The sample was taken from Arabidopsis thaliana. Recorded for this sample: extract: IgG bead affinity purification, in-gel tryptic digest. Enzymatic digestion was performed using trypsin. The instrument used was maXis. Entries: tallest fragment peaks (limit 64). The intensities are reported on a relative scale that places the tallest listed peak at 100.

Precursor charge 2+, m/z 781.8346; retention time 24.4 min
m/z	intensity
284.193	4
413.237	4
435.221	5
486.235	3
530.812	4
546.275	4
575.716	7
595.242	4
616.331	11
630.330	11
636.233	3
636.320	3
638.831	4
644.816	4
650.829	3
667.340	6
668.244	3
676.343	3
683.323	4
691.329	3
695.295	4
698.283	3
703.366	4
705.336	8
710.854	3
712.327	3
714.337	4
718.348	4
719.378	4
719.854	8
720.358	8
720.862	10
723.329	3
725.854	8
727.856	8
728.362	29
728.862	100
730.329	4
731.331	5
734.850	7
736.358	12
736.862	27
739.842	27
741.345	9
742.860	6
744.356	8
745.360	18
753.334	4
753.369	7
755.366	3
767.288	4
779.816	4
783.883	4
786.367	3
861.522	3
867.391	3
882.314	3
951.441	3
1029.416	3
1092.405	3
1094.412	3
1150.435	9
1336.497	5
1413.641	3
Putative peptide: LLGEGPNDGDGDM(+15.99)EK
Est. probability: 0.90
Elemental formula: C62H99N17O28S
Mass error: -1.3 ppm
Matched intensity: 9%
Cleavages seen: 6 of 14
Peak labels: 284.193 b3, 413.237 b4, 575.716 y11^2, 595.242 y5, 767.288 y7, 882.314 y8, 1029.416 y10-CH4SO, 1150.435 y11, 1336.497 y13